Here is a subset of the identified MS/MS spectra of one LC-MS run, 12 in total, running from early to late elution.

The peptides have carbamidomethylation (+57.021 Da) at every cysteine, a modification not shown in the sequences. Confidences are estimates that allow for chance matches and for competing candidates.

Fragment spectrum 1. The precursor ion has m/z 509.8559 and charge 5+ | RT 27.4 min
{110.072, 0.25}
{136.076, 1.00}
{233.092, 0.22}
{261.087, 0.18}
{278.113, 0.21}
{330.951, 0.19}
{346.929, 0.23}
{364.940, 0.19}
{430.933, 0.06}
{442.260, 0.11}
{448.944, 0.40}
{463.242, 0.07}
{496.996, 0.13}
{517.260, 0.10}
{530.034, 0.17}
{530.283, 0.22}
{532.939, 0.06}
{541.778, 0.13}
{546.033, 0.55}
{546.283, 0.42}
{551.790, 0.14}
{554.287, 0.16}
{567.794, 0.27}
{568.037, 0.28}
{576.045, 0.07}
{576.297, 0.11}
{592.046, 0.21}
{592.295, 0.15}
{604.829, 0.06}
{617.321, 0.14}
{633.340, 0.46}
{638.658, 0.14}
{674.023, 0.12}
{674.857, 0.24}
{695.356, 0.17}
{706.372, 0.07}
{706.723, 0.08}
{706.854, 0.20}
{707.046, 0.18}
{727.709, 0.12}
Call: YNSPGLHVQHM(ox)GTSHGITRPSPR [90%]
Annotated peaks: 110.072 imm. H | 136.076 imm. Y | 261.087 b2-NH3 | 278.113 b2 | 442.260 y8^2+ | 517.260 y14^3+ | 604.829 y11^2+ | 633.340 y12^2+ | 638.658 y17^3+ | 674.857 y13-CH4SO^2+ | 695.356 y19^3+ | 706.854 y13^2+ | 727.709 y20^3+

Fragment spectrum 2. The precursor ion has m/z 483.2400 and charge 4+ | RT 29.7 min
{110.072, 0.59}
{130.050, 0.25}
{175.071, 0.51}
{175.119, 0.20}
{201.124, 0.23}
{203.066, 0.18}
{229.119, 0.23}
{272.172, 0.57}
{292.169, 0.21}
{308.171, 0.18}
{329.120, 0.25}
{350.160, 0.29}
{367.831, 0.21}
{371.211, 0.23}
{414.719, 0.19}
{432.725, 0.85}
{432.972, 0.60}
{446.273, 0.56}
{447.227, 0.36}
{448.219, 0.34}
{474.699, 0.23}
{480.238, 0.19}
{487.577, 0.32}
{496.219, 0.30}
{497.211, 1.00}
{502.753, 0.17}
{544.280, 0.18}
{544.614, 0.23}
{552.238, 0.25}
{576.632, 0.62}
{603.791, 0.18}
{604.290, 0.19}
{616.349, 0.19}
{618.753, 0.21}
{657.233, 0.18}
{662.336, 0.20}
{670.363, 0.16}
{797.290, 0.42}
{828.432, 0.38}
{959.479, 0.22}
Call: N(deam)SPGLHVQHMGTSHGITR [98%]
Annotated peaks: 110.072 imm. H | 175.071 a2 | 175.119 y1 | 203.066 b2 | 292.169 y5^2+ | 308.171 int(GLH) | 414.719 y8^2+ | 432.725 y16^4+ | 432.972 y16^4+ isotope | 446.273 y4 | 480.238 y9^2+ | 487.577 y13^3+ | 544.280 y15^3+ | 544.614 y15^3+ isotope | 576.632 y16^3+ | 603.791 y11-H2O^2+ | 604.290 y11-NH3^2+ | 662.336 y12^2+ | 670.363 y6 | 828.432 y8 | 959.479 y9

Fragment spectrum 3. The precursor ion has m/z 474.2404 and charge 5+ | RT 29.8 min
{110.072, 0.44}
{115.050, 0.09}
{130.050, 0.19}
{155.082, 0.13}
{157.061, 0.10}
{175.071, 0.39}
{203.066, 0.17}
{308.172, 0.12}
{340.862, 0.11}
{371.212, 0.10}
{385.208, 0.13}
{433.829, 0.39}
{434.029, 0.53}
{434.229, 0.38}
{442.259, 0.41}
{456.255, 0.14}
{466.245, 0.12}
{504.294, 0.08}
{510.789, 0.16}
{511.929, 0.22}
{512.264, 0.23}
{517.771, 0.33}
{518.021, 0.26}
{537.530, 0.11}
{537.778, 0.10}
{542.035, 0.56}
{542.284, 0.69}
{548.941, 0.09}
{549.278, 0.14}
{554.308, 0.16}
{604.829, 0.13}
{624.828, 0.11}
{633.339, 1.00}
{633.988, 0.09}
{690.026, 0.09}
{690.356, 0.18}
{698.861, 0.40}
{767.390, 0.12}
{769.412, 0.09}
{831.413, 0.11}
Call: N(deam)SPGLHVQHMGTSHGITRPSPR [95%]
Annotated peaks: 110.072 imm. H | 155.082 int(PG) | 175.071 a2 | 203.066 b2 | 308.172 int(GLH) | 340.862 y9^3+ | 433.829 y20^5+ | 434.029 y20^5+ isotope | 434.229 y20^5+ 2nd isotope | 442.259 y8^2+ | 456.255 y4 | 466.245 y13^3+ | 504.294 int(PGLHV) | 510.789 y9^2+ | 511.929 y14^3+ | 512.264 y14^3+ isotope | 554.308 y10^2+ | 604.829 y11^2+ | 624.828 y12-NH3^2+ | 633.339 y12^2+ | 690.026 y19^3+ | 690.356 y19^3+ isotope | 698.861 y13^2+ | 767.390 y14^2+ | 831.413 y15^2+

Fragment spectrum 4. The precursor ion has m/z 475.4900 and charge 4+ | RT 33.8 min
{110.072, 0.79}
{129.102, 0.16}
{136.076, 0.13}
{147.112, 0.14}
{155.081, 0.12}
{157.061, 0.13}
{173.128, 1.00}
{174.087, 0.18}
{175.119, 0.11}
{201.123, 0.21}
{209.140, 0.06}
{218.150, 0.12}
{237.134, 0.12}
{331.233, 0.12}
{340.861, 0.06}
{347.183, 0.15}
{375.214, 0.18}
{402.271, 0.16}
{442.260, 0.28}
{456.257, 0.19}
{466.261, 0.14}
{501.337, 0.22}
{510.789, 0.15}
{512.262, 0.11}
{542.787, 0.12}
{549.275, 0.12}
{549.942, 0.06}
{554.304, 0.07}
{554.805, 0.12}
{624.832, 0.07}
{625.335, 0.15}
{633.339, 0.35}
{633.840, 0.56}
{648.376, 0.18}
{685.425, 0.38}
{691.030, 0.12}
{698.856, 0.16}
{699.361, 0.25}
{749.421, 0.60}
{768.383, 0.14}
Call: HVQ(deam)HMGTSHGITRPSPR [90%] or HVQHMGTSHGITRPSPR via the M+1 peak [10%]
The 1 Da shift has two readings: isotope or deamidation.
Annotated peaks under the best match: 110.072 imm. H | 175.119 y1 | 209.140 a2 | 237.134 b2 | 340.861 y9^3+ | 442.260 y8^2+ | 456.257 y4 | 510.789 y9^2+ | 554.304 y10^2+ | 624.832 y12-NH3^2+ | 633.339 y12^2+ | 698.856 y13^2+ | 699.361 y13^2+ isotope

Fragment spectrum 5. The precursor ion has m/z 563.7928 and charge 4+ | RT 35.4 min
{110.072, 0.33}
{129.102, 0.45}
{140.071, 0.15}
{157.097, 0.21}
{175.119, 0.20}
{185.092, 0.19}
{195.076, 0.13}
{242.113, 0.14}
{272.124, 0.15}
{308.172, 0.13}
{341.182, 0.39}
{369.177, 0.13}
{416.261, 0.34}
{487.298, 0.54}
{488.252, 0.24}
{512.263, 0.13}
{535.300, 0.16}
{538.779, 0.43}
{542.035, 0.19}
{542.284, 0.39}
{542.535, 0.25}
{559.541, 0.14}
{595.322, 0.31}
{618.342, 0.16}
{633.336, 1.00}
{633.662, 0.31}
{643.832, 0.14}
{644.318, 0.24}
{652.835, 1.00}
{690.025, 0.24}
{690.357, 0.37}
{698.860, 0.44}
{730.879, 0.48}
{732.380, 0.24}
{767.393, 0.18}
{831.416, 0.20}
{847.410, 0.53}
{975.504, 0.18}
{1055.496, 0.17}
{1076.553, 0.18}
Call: SPGLHVQHMGTSHGITRPSPR [90%]
Annotated peaks: 110.072 imm. H | 157.097 a2 | 175.119 y1 | 185.092 b2 | 242.113 b3 | 308.172 int(GLH) | 542.035 y20^4+ | 542.284 y20^4+ isotope | 542.535 y20^4+ 2nd isotope | 559.541 precursor-NH3^4+ | 633.336 y12^2+ | 690.025 y19^3+ | 690.357 y19^3+ isotope | 698.860 y13^2+ | 767.393 y14^2+ | 831.416 y15^2+

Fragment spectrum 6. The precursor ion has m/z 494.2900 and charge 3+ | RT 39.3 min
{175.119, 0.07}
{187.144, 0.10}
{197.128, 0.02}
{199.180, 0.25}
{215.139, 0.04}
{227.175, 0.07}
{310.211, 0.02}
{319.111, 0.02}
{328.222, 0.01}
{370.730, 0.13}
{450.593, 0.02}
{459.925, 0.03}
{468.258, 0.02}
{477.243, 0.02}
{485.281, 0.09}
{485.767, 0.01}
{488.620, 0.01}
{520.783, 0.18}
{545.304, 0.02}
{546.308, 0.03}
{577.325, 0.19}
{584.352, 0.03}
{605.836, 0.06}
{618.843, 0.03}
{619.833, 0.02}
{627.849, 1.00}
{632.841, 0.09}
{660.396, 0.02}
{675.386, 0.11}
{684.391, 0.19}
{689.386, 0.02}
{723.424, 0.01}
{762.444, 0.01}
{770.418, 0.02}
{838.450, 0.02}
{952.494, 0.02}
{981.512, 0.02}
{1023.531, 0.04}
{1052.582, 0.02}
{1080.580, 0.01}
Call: LLTLANDRVPNVR [99%]
Annotated peaks: 175.119 y1 | 187.144 int(LT-CO) | 197.128 int(VP) | 199.180 a2 | 215.139 int(LT) | 227.175 b2 | 310.211 b3-H2O | 328.222 b3 | 370.730 y6^2+ | 468.258 y4-NH3 | 485.281 y4 | 488.620 precursor-NH3^3+ | 520.783 y9^2+ | 577.325 y10^2+ | 584.352 y5 | 618.843 y11-H2O^2+ | 627.849 y11^2+ | 675.386 y12-H2O^2+ | 684.391 y12^2+ | 723.424 y6-NH3 | 838.450 y7-NH3 | 952.494 y8-NH3 | 1023.531 y9-NH3

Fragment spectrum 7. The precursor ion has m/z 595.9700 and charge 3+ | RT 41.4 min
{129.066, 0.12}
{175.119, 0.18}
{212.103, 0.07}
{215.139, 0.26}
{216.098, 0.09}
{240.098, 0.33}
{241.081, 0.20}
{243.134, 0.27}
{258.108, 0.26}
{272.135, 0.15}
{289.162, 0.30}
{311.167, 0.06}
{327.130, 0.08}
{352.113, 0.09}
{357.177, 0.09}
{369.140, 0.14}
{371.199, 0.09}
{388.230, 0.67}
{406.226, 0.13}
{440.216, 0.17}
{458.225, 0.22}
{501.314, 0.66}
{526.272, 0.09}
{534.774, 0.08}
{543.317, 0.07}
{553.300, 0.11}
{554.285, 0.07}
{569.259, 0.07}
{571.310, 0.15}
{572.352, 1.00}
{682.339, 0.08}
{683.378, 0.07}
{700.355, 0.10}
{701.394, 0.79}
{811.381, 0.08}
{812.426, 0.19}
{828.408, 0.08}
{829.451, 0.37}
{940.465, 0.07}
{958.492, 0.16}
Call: LENTLEQEQEALVNR [99%]
Annotated peaks: 175.119 y1 | 215.139 a2 | 216.098 int(NT) | 240.098 int(EQ-H2O) | 243.134 b2 | 258.108 int(EQ) | 272.135 y2-NH3 | 289.162 y2 | 357.177 b3 | 388.230 y3 | 406.226 y7-H2O^2+ | 440.216 b4-H2O | 458.225 b4 | 501.314 y4 | 534.774 y9-H2O^2+ | 543.317 a5 | 553.300 b5-H2O | 554.285 b5-NH3 | 571.310 b5 | 572.352 y5 | 682.339 b6-H2O | 683.378 y6-H2O | 700.355 b6 | 701.394 y6 | 811.381 b7-NH3 | 812.426 y7-NH3 | 828.408 b7 | 829.451 y7 | 958.492 y8

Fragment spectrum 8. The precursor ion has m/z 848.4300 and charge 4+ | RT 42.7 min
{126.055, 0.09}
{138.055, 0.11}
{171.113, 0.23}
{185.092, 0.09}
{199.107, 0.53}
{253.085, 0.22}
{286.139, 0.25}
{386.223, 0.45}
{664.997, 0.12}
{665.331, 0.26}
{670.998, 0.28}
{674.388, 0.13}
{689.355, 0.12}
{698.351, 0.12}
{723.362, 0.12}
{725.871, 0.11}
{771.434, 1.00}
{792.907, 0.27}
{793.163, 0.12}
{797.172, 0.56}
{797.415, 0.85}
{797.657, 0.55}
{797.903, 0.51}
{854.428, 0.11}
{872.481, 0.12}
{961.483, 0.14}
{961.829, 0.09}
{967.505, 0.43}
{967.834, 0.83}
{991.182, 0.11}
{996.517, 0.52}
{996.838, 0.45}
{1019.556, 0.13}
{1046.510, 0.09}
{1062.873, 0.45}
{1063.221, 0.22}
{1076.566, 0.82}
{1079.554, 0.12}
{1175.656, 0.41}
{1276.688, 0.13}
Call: (ac)-YTPSPSSSRPISPGLSYASHTVGFTPPTSLTR [90%]
Annotated peaks: 286.139 int(TPS) | 386.223 y7^2+ | 674.388 y6 | 771.434 y7 | 872.481 y8 | 967.505 y28^3+ | 967.834 y28^3+ isotope | 996.517 y19^2+ | 1019.556 y9 | 1076.566 y10 | 1079.554 y21-H2O^2+ | 1175.656 y11 | 1276.688 y12

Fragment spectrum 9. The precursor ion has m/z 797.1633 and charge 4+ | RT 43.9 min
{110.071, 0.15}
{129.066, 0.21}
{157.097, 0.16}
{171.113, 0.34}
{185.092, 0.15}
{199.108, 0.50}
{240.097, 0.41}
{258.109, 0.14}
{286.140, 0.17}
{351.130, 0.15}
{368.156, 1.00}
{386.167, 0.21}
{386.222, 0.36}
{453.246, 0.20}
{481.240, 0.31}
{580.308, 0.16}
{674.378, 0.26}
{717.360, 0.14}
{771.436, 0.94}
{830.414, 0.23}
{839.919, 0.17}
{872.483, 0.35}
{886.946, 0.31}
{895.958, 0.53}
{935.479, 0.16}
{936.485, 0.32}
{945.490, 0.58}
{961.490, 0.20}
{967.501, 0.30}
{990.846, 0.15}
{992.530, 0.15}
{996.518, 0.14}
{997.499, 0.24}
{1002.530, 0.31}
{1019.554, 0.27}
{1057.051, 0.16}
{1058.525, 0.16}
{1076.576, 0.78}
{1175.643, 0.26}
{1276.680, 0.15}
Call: TPSPSSSRPISPGLSYASHTVGFTPPTSLTR [90%]
Annotated peaks: 110.071 imm. H | 157.097 int(VG) | 171.113 a2 | 185.092 int(PS) | 199.108 b2 | 286.140 b3 | 386.222 y7^2+ | 674.378 y6 | 771.436 y7 | 872.483 y8 | 886.946 b18^2+ | 967.501 y28^3+ | 996.518 y19^2+ | 1002.530 y9-NH3 | 1019.554 y9 | 1076.576 y10 | 1175.643 y11 | 1276.680 y12

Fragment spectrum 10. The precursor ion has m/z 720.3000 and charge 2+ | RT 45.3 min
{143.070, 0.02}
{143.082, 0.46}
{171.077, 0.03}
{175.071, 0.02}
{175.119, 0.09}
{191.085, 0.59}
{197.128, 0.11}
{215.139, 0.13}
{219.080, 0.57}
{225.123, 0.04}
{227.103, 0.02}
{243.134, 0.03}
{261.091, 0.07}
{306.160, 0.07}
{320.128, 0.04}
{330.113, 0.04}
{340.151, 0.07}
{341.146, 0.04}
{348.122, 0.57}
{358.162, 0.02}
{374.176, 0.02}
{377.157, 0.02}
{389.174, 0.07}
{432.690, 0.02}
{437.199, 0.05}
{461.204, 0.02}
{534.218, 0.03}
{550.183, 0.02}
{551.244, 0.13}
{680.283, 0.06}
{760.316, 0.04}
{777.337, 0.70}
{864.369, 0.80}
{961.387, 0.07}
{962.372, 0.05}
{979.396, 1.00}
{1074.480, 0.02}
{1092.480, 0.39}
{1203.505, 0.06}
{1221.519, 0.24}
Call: SMEIDSPENMMR [99%]
Annotated peaks: 175.119 y1 | 191.085 a2 | 215.139 int(EI-CO) | 219.080 b2 | 225.123 int(EI-H2O) | 227.103 int(PE) | 243.134 int(EI) | 261.091 int(ME) | 306.160 y2 | 320.128 a3 | 330.113 b3-H2O | 340.151 int(EID-H2O) | 341.146 int(PEN) | 348.122 b3 | 358.162 int(EID) | 374.176 int(MEI) | 389.174 y6^2+ | 432.690 y7^2+ | 437.199 y3 | 461.204 b4 | 534.218 y4-NH3 | 551.244 y4 | 680.283 y5 | 760.316 b7 | 777.337 y6 | 864.369 y7 | 961.387 y8-H2O | 962.372 y8-NH3 | 979.396 y8 | 1092.480 y9 | 1203.505 y10-H2O | 1221.519 y10

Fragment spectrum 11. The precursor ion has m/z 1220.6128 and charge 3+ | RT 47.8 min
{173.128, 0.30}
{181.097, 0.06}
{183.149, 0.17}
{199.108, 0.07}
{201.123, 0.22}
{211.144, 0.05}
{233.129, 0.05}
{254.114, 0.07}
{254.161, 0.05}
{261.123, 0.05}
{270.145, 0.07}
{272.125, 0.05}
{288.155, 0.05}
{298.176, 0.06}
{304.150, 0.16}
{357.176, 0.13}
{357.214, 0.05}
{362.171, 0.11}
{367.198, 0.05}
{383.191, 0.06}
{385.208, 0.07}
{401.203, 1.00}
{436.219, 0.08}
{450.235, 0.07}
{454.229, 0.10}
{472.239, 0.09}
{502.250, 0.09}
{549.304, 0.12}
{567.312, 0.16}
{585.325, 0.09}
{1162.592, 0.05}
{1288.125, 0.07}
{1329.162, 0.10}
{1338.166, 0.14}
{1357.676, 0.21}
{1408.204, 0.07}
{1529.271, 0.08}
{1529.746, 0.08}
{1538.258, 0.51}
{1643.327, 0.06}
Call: TVSSPIPYTPSPSSSRPISPGLSYASHTVGFTPPTS [90%]
Annotated peaks: 173.128 a2 | 181.097 int(TP-H2O) | 183.149 int(PI-CO) | 199.108 int(TP) | 201.123 b2 | 211.144 int(PI) | 233.129 int(PY-CO) | 254.114 int(SSP-H2O) | 254.161 int(RP) | 261.123 int(PY) | 270.145 b3-H2O | 272.125 int(SSP) | 288.155 b3 | 298.176 int(SPI) | 304.150 y3 | 357.176 b4-H2O | 362.171 int(PYT) | 383.191 y4-H2O | 385.208 int(SSPI) | 401.203 y4 | 454.229 b5-H2O | 472.239 b5 | 502.250 y5 | 567.312 b6-H2O | 585.325 b6 | 1357.676 y27^2+ | 1408.204 y28^2+ | 1529.746 y30-NH3^2+ | 1538.258 y30^2+ | 1643.327 y32^2+

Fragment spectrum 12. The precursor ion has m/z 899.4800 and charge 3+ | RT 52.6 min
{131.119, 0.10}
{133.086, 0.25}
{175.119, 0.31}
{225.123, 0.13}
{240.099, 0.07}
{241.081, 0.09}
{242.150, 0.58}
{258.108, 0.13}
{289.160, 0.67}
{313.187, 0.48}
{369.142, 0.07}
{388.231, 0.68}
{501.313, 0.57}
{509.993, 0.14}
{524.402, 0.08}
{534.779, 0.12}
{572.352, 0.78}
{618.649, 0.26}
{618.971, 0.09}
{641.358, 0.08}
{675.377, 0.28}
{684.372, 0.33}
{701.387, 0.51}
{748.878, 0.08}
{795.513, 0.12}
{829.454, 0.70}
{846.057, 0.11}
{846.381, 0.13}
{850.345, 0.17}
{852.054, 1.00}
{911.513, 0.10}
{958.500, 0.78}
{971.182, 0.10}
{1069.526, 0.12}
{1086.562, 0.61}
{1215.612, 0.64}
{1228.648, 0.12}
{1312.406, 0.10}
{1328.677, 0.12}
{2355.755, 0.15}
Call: LRREKIDLENTLEQEQEALVNR [99%]
Annotated peaks: 175.119 y1 | 240.099 int(EQ-H2O) | 258.108 int(EQ) | 289.160 y2 | 388.231 y3 | 501.313 y4 | 534.779 y9-H2O^2+ | 572.352 y5 | 684.372 y6-NH3 | 701.387 y6 | 829.454 y7 | 958.500 y8 | 1069.526 y9-NH3 | 1086.562 y9 | 1215.612 y10 | 1328.677 y11

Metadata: The sample originates from Homo sapiens. Fragmentation: HCD.